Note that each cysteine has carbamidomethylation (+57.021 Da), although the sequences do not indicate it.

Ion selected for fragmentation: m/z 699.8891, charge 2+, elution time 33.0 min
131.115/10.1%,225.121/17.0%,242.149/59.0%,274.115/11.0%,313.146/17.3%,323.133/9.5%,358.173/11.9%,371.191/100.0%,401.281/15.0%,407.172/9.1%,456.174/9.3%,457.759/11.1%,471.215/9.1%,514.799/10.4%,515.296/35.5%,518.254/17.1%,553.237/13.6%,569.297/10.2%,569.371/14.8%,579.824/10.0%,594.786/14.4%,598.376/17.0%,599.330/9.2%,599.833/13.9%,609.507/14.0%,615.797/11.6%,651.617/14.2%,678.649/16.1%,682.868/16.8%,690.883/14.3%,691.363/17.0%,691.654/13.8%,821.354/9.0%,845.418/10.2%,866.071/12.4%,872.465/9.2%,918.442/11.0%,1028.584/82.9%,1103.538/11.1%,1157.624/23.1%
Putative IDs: {"IQEPNTFPAILR": 0.90}
Theoretical neutral mass: 1397.7667 Da
Share of listed intensity explained: 47%
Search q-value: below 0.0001
From protein: N-acetylglucosamine-6-sulfatase (GNS, P15586)
Fragment matches:
131.115/10.1% [unknown],225.121/17.0% [b2-NH3],242.149/59.0% [b2],274.115/11.0% [unknown],313.146/17.3% [unknown],323.133/9.5% [unknown],358.173/11.9% [unknown],371.191/100.0% [b3],401.281/15.0% [y3],407.172/9.1% [unknown],456.174/9.3% [unknown],457.759/11.1% [y8-NH3++],471.215/9.1% [unknown],514.799/10.4% [y9++],515.296/35.5% [unknown],518.254/17.1% [unknown],553.237/13.6% [unknown],569.297/10.2% [unknown],569.371/14.8% [y5],579.824/10.0% [unknown],594.786/14.4% [unknown],598.376/17.0% [unknown],599.330/9.2% [unknown],599.833/13.9% [unknown],609.507/14.0% [unknown],615.797/11.6% [unknown],651.617/14.2% [unknown],678.649/16.1% [unknown],682.868/16.8% [unknown],690.883/14.3% [p-H2O++],691.363/17.0% [unknown],691.654/13.8% [unknown],821.354/9.0% [unknown],845.418/10.2% [unknown],866.071/12.4% [unknown],872.465/9.2% [unknown],918.442/11.0% [unknown],1028.584/82.9% [y9],1103.538/11.1% [unknown],1157.624/23.1% [y10]

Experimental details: The sample is from Homo sapiens. Conditions of this sample: strain: HepaRG; material: differentiated HepaRG cells. The digesting enzyme was trypsin. Note that the instrument was 6550 iFunnel Q-TOF LC/MS.